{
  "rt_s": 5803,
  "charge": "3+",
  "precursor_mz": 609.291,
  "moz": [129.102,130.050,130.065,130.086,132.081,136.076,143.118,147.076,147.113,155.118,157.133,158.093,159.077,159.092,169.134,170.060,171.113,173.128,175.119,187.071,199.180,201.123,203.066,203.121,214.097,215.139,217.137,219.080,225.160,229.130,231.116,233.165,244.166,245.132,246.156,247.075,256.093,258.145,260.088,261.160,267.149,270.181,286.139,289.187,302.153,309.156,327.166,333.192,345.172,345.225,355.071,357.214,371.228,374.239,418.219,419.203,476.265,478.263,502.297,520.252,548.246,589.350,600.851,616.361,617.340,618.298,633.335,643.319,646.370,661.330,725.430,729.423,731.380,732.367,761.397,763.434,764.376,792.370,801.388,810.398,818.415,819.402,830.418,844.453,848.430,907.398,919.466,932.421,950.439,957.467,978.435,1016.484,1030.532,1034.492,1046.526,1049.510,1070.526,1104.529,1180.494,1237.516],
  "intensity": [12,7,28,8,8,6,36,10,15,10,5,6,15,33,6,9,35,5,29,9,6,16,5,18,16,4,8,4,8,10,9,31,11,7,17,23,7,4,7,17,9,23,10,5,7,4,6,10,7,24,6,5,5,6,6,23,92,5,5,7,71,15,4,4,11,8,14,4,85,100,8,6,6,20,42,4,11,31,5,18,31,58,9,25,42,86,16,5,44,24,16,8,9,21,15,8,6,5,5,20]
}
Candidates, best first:
#1 RFDEIMDASDGIMVAR (99%)
Modified residues: none
Monoisotopic mass: 1824.8499 Da
Backbone bonds with an ion: 13 of 15
Source protein: Pyruvate kinase (pkma, A0A8C4EPV1)
Protein positions: 285-300
Organism: Dicentrarchus labrax
Precursor neutral mass: 1824.851 Da
Residues whose order the peaks leave open: R1-D3
Peak annotations: 143.118 = internal GI-28; 158.093 = y1-17; 159.077 = internal AS; 171.113 = internal GI; 175.119 = y1; 187.071 = internal DA; 203.066 = internal SD; 203.121 = internal MV-28; 217.137 = internal IM-28; 219.080 = internal MD-28; 229.130 = y2-17; 231.116 = internal MV; 245.132 = internal IM; 246.156 = y2; 247.075 = internal MD; 260.088 = internal SDG; 286.139 = internal DGI; 302.153 = internal GIM; 345.225 = y3; 419.203 = b3; 476.265 = y4; 520.252 = a4; 548.246 = b4; 589.350 = y5; 633.335 = a5; 643.319 = b5-18; 646.370 = y6; 661.330 = b5; 761.397 = y7; 764.376 = a6; 792.370 = b6; 830.418 = y8-18; 848.430 = y8; 907.398 = b7; 919.466 = y9; 950.439 = a8; 978.435 = b8; 1016.484 = y10-18; 1034.492 = y10; 1180.494 = b10; 1237.516 = b11

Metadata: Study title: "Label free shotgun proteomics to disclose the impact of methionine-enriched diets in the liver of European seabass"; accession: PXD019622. Biological source: Dicentrarchus labrax. Experimental condition: material: liver; time: 85 days of feeding. The digest was prepared with trypsin. Instrument = Q Exactive.